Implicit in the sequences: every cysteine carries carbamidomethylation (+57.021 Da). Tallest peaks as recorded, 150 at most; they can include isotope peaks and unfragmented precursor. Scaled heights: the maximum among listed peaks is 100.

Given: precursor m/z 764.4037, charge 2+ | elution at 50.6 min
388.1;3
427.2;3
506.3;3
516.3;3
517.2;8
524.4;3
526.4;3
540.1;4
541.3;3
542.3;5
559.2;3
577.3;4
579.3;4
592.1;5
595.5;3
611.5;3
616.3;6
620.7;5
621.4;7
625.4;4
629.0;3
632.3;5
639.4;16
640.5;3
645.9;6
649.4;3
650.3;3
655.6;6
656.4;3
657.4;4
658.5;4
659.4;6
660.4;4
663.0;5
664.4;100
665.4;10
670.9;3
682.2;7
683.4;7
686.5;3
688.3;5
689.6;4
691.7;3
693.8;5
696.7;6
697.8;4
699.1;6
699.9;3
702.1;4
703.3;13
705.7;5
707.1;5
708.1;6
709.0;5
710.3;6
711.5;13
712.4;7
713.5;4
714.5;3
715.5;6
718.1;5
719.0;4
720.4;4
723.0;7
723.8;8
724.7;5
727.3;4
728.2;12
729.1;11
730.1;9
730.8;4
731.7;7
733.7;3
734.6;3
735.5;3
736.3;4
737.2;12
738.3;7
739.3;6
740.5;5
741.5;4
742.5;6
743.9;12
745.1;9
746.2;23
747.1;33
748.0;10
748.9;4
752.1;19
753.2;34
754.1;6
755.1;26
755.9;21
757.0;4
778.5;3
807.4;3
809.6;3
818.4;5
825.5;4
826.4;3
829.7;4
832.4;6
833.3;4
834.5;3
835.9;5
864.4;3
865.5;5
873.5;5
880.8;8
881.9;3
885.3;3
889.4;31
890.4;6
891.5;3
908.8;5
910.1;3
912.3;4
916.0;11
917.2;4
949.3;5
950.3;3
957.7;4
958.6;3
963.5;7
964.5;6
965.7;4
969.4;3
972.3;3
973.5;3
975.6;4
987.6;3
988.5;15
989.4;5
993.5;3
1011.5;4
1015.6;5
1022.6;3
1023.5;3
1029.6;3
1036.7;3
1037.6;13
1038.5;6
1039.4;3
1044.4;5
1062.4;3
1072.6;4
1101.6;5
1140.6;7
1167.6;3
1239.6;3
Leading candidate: ISPEIVGESVEVNR
Assignment confidence: 99%
Molecular formula: C65H110N18O24; Theoretical neutral mass: 1526.7940 Da; Error: -0.8 ppm; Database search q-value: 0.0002; Stretches of unproven order: I1-S2, P3-E4, N13-R14
Ions assigned:
ion	m/z
y3	388.1
b4	427.2
y4	517.2
y5	616.3
b6	639.4
b6+i	640.5
y12^2	664.4
y6	703.3
b8-18	807.4
b8	825.5
y7	832.4
y7+i	833.3
y8	889.4
y8+i	890.4
b9	912.3
y9	988.5
y9+i	989.4
b10-18	993.5
b10	1011.5
y10	1101.6
b11	1140.6
b12	1239.6

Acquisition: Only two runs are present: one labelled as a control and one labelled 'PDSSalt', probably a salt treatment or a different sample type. The proteins had been digested by trypsin. Fragmentation method: CID. Expect fragment mass errors of up to 0.5 m/z.